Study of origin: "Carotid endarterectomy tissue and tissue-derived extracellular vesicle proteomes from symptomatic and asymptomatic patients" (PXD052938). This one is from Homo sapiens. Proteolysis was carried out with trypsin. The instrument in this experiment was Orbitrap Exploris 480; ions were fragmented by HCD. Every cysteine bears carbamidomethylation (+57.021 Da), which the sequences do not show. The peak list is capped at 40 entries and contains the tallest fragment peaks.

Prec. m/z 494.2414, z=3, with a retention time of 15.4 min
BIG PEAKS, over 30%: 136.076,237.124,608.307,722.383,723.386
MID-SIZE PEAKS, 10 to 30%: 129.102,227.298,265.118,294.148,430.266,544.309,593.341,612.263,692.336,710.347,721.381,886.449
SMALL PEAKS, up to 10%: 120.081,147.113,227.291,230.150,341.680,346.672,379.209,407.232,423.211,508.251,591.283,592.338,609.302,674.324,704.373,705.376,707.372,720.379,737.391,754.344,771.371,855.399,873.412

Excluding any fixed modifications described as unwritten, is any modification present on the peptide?
Yes, modified as follows: oxidation on M12.

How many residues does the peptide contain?
13 residues.

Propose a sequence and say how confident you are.
AGIHETTYNSIM(+15.99)K
Estimated probability: 99%

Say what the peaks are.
{"y1-H2O+": 129.102, "imm(Y)": 136.076, "y1+": 147.113, "y2-CH4SO+": 230.150, "y2+": 294.148, "b7-H2O++": 346.672, "b4+": 379.209, "y3+": 407.232, "y4-CH4SO+": 430.266, "b5+": 508.251, "y5-CH4SO+": 544.309, "b6-H2O+": 591.283, "y5+": 608.307, "b6+": 609.302, "b7-H2O+": 692.336, "y6-CH4SO+": 707.372, "b7+": 710.347, "y6-NH3+": 754.344, "y6+": 771.371, "b8-H2O+": 855.399, "b8+": 873.412}